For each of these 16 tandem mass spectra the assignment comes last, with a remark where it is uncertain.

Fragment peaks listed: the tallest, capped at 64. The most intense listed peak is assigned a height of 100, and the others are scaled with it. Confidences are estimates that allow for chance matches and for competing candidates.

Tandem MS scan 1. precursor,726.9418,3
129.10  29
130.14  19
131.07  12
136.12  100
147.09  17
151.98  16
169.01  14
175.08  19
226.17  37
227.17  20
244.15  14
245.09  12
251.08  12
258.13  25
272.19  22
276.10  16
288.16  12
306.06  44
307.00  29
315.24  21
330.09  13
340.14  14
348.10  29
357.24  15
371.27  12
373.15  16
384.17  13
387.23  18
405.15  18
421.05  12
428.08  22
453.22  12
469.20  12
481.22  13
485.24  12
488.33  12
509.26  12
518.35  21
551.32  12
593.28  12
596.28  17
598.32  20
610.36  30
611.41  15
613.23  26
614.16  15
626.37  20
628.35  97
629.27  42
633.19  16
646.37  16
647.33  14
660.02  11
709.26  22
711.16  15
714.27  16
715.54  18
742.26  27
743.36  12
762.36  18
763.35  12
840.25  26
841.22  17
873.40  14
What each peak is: y1 +K at 147.09, y2 +E at 276.10, y3 +E at 405.15, y4 +L at 518.35, y5 +D at 633.19, y6 +E at 762.36, b2 +KE at 258.13, b3 +G at 315.24, b5 +S[Phospho]N at 596.28, b6 +D at 711.16, b7 +E at 840.25, y1-H2O at 129.10, y3-H2O at 387.23, b4-H3PO4 at 384.17, b6-H3PO4 at 613.23, b7-H3PO4 at 742.26, b8-H3PO4 or y7-H2O at 873.40, b7-H3PO4 M+1 at 743.36, b7 M+1 at 841.22
Proposed peptide: KEGS[Phospho]NDEMSDNEEDLEEK at M+1
Probability: 0.98
Theoretical neutral mass: 2176.7991 Da
Species: Mus musculus

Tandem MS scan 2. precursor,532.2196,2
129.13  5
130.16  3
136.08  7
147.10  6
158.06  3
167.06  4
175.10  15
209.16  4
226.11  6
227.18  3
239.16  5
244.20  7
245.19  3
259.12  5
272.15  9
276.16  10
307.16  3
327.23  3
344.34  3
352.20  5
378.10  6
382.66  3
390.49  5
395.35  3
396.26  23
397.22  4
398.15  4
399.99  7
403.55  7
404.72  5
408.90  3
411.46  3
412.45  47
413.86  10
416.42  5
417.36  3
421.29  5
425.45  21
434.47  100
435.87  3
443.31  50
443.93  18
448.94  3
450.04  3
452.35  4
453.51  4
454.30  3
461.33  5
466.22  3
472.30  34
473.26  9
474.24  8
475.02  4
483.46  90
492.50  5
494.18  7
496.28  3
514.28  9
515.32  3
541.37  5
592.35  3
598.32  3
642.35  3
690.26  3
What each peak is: y1 +R at 175.10, y2 +T at 276.16, y4 +PV at 472.30, b3 +S[Phospho]RT at 425.45, y5-H3PO4 at 541.37, y6-H3PO4 at 642.35, b2-H3PO4 at 226.11, b2-NH3 at 307.16, b3-H3PO4 at 327.23, b4-H3PO4 at 494.18, b6-H3PO4 at 690.26, b7-H3PO4 2+ at 396.26, precursor-H3PO4 2+ at 483.46, y4 M+1 at 473.26
Proposed peptide: S[Phospho]RTS[Phospho]PVTR
Probability: 0.60
Lower-ranked matches: SRT[Phospho]S[Phospho]PVTR (confidence 0.35)
Species: Mus musculus

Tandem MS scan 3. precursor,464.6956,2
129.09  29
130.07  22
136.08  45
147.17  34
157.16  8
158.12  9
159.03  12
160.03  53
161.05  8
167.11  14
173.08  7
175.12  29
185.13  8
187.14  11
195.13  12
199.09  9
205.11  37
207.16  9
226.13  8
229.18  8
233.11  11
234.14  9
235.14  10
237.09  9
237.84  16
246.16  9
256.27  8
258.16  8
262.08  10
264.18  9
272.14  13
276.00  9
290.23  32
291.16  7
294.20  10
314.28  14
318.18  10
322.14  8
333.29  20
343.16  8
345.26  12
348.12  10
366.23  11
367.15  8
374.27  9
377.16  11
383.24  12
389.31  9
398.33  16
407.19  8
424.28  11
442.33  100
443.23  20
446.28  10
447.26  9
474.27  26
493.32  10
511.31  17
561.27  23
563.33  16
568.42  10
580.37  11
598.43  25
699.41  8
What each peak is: y1 +K at 147.17, y3 +PT at 345.26, y4 +P at 442.33, b2 +MT at 233.11, y5-H3PO4 at 511.31, y6-H3PO4 at 598.43, y7-H3PO4 at 699.41, b4-H3PO4 at 389.31, a2 at 205.11, y4 M+1 at 443.23
Proposed peptide: MTSS[Phospho]PPTK
Probability: 0.80
Lower-ranked matches: MTS[Phospho]SPPTK (confidence 0.15)
Species: Mus musculus

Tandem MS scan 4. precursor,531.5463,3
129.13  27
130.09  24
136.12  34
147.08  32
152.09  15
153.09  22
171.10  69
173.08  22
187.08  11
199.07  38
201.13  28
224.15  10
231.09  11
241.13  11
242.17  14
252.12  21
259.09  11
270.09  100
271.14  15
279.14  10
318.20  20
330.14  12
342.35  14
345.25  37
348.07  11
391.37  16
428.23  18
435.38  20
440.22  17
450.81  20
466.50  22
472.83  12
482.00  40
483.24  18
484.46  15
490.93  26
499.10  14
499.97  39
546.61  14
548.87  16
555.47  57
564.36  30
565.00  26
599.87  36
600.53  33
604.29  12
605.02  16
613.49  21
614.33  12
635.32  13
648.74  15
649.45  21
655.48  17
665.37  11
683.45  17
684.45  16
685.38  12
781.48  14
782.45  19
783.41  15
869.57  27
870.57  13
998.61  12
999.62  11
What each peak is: y1 +K at 147.08, y3 +PT at 345.25, y6 +VRT[Phospho] at 781.48, y6 2+ at 391.37, y9 2+ +EGE at 548.87, y10 2+ +E at 613.49, y11 2+ +A at 648.74, y1-H2O at 129.13, y2-NH3 at 231.09, y4-H3PO4 at 428.23, y8-H3PO4 2+ at 435.38, y9-H3PO4 2+ at 499.97, y10-H3PO4 2+ at 564.36, y11-H3PO4 2+ at 599.87, b2-H3PO4 at 199.07, b3-H3PO4 at 270.09, b6 2+ or y6-H3PO4 2+ at 342.35, precursor-H3PO4 3+ at 499.10
Proposed peptide: S[Phospho]EAEEGEVRT[Phospho]PTK
Probability: 0.98
Theoretical neutral mass: 1591.6168 Da
Species: Mus musculus

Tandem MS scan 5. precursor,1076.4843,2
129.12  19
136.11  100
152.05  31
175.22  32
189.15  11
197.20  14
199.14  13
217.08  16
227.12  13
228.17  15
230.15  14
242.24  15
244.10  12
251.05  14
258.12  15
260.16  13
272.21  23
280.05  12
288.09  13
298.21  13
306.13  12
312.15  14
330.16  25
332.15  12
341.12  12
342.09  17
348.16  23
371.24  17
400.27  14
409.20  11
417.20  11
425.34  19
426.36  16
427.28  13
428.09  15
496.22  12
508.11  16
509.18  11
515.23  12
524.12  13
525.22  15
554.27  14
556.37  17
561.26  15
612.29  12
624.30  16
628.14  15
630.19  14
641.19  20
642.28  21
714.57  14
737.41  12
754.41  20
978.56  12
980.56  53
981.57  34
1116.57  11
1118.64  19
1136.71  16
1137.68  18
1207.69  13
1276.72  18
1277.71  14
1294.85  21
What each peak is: no assignments
Proposed peptide: no confident match

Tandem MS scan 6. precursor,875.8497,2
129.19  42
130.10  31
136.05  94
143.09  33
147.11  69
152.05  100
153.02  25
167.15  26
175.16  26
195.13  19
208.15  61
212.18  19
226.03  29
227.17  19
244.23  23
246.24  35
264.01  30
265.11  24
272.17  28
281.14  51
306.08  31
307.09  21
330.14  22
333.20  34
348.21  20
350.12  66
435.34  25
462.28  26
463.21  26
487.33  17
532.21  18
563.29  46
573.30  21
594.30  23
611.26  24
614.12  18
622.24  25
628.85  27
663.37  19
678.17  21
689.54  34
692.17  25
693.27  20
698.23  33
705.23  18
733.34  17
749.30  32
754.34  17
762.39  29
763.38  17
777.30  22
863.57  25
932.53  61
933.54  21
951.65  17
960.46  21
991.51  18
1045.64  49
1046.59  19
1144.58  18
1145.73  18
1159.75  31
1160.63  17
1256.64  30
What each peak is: y1 +K at 147.11, y2 +V at 246.24, y3 +S at 333.20, y4 +E at 462.28, y5 +T at 563.29, y7 +GE at 749.30, b2 +AA at 143.09, y1-H2O at 129.19, y9-H3PO4 at 932.53, y10-H3PO4 at 1045.64, y12-H3PO4 at 1256.64, y12-H3PO4 2+ at 628.85, b3-H2O at 212.18, y9-H3PO4 M+1 at 933.54, y10-H3PO4 M+1 at 1046.59
Proposed peptide: AASS[Phospho]PNLS[Phospho]NGETESVK
Probability: 0.55
Lower-ranked matches: AAS[Phospho]SPNLS[Phospho]NGETESVK (confidence 0.30); AAS[Phospho]S[Phospho]PNLSNGETESVK (confidence 0.10)
Species: Mus musculus

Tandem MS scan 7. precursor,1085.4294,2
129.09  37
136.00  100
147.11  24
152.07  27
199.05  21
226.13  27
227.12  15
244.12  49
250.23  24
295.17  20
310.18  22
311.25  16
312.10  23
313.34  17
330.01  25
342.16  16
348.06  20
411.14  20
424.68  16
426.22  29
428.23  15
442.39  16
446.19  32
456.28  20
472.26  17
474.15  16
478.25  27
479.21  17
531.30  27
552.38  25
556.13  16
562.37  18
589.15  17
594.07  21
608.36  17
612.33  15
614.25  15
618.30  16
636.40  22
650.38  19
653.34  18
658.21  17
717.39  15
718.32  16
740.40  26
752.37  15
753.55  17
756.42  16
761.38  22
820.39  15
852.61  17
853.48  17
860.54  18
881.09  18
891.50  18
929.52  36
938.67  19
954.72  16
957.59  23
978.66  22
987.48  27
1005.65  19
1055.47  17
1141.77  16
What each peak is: no assignments
Proposed peptide: no reliable match

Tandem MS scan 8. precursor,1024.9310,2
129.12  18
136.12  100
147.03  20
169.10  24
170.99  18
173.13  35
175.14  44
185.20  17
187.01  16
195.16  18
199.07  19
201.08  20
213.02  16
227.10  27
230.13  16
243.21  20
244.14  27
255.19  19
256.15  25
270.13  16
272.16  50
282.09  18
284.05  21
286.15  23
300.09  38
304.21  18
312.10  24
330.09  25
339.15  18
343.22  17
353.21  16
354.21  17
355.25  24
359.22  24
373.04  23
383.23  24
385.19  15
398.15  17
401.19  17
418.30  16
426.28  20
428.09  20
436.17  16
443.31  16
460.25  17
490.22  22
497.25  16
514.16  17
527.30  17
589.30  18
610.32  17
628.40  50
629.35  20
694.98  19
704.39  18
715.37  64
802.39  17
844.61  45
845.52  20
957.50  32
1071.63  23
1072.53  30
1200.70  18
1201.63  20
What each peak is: no assignments
Proposed peptide: unassigned

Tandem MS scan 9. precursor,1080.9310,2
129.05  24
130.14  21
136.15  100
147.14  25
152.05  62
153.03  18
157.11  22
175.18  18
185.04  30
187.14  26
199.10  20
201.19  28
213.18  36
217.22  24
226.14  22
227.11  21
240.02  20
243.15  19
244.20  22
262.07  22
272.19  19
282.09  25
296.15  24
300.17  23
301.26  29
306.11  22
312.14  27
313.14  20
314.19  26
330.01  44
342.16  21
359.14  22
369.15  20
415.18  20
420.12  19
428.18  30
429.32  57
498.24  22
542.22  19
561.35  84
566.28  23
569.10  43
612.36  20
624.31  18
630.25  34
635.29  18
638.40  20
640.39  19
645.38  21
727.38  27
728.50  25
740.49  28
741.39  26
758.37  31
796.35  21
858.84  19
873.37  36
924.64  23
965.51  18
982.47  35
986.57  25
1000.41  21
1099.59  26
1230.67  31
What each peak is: y1 +K at 147.14, y2 +D at 262.07, y5 +PSD at 561.35, y1-H2O at 129.05, y2-H2O at 244.20, y3-H2O at 359.14, y6-H3PO4 at 630.25, y7-H3PO4 at 758.37, y8-H3PO4 at 873.37, y9-H3PO4 at 986.57, y10-H3PO4 at 1099.59, y11-H3PO4 at 1230.67
Proposed peptide: TSPDTDSEMLIDQS[Phospho]PSDDK
Probability: 0.98
Theoretical neutral mass: 2159.8454 Da
Species: Mus musculus

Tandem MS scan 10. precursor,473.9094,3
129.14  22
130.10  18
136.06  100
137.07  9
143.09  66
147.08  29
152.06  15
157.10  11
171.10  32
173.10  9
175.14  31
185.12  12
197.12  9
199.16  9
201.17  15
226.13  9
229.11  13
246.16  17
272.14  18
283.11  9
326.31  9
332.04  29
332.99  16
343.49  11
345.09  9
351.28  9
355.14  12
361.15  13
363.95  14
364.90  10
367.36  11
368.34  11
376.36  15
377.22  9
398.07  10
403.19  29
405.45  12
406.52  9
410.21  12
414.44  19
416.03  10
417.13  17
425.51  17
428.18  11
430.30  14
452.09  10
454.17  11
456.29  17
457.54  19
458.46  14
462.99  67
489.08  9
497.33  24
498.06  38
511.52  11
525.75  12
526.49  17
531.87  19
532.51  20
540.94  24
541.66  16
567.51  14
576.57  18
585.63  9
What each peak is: y1 +R at 175.14, y2 +P at 272.14, y3 +R at 428.18, y7 2+ at 363.95, y8 2+ +T at 414.44, y9 2+ +P at 462.99, b2 +GL at 171.10, b8 2+ at 376.36, a2 at 143.09
Proposed peptide: GLASS[Phospho]PTGGALRPR
Probability: 0.85
Lower-ranked matches: GLAS[Phospho]SPTGGALRPR (confidence 0.10)
Theoretical neutral mass: 1418.7031 Da
Species: Mus musculus

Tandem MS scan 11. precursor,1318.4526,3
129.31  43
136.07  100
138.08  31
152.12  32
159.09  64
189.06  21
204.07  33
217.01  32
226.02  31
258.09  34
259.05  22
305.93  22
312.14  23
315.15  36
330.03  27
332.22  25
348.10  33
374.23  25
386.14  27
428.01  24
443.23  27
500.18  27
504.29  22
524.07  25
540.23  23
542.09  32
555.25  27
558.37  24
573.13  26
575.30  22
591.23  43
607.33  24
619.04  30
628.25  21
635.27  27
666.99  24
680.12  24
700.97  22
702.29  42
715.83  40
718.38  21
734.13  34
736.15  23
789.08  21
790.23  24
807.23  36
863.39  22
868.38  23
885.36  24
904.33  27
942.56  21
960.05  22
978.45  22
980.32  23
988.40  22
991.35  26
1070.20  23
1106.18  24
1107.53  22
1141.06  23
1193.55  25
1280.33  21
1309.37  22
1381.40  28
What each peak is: no assignments
Proposed peptide: unidentified

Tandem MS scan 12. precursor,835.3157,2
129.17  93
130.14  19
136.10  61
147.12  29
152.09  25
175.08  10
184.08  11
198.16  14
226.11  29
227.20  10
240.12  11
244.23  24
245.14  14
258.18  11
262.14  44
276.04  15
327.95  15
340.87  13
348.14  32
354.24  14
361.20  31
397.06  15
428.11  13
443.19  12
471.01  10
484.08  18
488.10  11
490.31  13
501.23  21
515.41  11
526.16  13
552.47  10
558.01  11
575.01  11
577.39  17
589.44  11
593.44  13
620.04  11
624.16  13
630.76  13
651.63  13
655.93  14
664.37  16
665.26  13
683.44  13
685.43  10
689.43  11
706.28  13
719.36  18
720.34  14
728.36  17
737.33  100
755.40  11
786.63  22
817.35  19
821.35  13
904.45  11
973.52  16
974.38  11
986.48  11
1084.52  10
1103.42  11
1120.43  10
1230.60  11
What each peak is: y1 +K at 147.12, y2 +D at 262.14, y3 +V at 361.20, y4 +E at 490.31, y5 +S at 577.39, y6 +E at 706.28, y7 +D at 821.35, b2 +DK at 244.23, b4 +KE at 501.23, y1-H2O at 129.17, y8-H3PO4 at 904.45, b2-H2O at 226.11, b3-H2O at 354.24, b11-H3PO4 2+ at 655.93
Proposed peptide: DKKES[Phospho]T[Phospho]DESEVDK
Probability: 0.99
Theoretical neutral mass: 1668.6169 Da
Species: Mus musculus

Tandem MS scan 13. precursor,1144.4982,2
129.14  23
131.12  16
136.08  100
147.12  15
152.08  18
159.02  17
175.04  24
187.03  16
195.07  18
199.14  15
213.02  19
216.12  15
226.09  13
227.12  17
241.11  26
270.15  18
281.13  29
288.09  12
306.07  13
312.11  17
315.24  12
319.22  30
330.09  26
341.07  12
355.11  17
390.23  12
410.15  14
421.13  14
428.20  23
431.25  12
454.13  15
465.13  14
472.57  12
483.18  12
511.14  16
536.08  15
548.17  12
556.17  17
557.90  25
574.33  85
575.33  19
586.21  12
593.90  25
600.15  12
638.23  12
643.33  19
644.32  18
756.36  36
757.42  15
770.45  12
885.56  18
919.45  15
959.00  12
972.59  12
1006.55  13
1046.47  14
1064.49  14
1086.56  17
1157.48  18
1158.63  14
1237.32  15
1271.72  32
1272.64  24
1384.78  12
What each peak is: no assignments
Proposed peptide: unknown

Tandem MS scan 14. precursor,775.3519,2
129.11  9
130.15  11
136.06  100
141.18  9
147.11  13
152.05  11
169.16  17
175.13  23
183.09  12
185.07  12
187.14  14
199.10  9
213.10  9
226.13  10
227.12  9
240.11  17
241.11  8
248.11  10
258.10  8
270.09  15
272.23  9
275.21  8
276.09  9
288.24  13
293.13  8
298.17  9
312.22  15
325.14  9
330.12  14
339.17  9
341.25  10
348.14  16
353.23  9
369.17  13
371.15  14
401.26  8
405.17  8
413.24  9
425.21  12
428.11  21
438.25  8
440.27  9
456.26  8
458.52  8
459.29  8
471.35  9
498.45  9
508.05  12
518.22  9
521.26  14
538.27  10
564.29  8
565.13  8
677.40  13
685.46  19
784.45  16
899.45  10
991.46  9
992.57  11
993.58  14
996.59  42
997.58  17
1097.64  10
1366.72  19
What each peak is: y1 +R at 175.13, y3 +SY at 425.21, y4 +I at 538.27, y5 +F at 685.46, y6 +V at 784.45, y7 +D at 899.45, y8 +P at 996.59, y9 +T at 1097.64, y4-NH3 at 521.26, b2-H3PO4 at 183.09, b3-H3PO4 at 240.11, b5-H3PO4 at 456.26, imm(Y) at 136.06, y8 M+1 at 997.58
Proposed peptide: LS[Phospho]GDTPDVFISYR
Probability: 0.75
Lower-ranked matches: LSGDT[Phospho]PDVFISYR (confidence 0.20)
Species: Mus musculus

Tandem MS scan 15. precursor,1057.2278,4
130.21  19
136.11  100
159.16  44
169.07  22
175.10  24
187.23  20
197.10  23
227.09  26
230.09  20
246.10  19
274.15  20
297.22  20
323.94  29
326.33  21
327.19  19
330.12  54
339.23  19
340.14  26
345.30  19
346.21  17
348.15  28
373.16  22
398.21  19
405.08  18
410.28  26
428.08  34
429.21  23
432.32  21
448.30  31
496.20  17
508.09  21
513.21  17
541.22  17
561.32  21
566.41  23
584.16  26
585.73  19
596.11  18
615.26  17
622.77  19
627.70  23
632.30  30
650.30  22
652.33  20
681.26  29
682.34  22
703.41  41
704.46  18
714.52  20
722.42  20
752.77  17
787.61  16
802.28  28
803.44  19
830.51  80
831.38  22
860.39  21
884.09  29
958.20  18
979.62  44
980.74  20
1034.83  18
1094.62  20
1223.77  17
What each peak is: no assignments
Proposed peptide: unidentified

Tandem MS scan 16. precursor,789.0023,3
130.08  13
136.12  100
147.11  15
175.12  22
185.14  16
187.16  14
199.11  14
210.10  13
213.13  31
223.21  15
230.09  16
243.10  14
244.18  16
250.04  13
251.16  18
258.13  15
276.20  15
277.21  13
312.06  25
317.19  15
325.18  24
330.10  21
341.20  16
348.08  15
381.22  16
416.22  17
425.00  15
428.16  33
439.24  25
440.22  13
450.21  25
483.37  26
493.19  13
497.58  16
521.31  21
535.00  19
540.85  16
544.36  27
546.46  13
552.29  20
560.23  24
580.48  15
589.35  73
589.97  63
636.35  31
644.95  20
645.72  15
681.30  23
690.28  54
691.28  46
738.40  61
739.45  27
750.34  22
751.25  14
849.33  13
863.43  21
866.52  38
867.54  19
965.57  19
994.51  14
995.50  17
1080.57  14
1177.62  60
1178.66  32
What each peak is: y1 +R at 175.12, y3 +AA at 317.19, y4 +V at 416.22, y5 +Q at 544.36, y6 +H at 681.30, y6 2+ at 341.20, y7 +G at 738.40, y8 +Q at 866.52, y9 +V at 965.57, y9 2+ at 483.37, y10 +D at 1080.57, y10 2+ at 540.85, y11 +P at 1177.62, y11 2+ at 589.35, b2 +[Gln->pyro-Glu]-QS at 199.11, b3 +L at 312.06, b13 2+ at 750.34, y11-H2O 2+ at 580.48, b4-H3PO4 at 381.22, y7 M+1 at 739.45, y8 M+1 at 867.54, y11 M+1 at 1178.66
Proposed peptide: [Gln->pyro-Glu]-QSLS[Phospho]S[Phospho]ADNLEPDVQGHQVAAR
Probability: 0.90
Lower-ranked matches: [Gln->pyro-Glu]-QS[Phospho]LSS[Phospho]ADNLEPDVQGHQVAAR (confidence 0.05)
Theoretical neutral mass: 2363.9784 Da
Species: Mus musculus

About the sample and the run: The sample under study is from Mus musculus. For these measurements the instrument was Orbitrap Fusion Lumos. MS2 resolution: low (0.5 m/z tolerance).